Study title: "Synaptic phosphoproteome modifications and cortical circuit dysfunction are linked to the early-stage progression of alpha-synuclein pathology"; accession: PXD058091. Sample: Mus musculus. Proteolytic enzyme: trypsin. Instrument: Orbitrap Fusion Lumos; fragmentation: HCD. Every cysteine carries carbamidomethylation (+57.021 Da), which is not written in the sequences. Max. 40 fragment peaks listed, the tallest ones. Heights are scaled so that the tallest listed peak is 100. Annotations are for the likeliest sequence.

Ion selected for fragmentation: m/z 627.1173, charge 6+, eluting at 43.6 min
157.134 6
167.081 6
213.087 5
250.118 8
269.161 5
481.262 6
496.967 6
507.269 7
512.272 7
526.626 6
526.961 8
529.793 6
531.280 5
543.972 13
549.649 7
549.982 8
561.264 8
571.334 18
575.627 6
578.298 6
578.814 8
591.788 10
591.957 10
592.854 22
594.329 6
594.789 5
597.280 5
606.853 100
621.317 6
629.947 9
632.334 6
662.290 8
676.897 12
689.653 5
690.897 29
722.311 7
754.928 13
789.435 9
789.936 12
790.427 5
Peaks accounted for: 269.161 = y(2)+ +HI, 507.269 = y(4)+ +HT, 561.264 = y(10)++, 571.334 = b(11)++, 606.853 = b(12)++ +A, 690.897 = b(14)++ +PA, 754.928 = b(15)++ +Q, 512.272 = y(10)-H3PO4++, 789.435 = b(16)-H3PO4++, 789.936 = b(16)-H3PO4++ isotope
Best match: AQGIRPRPPPAAPAQS(ph)PPQS(ph)PAHS(ph)PPGS(ph)PVHTHI 55%
Precursor neutral mass: 3756.660 Da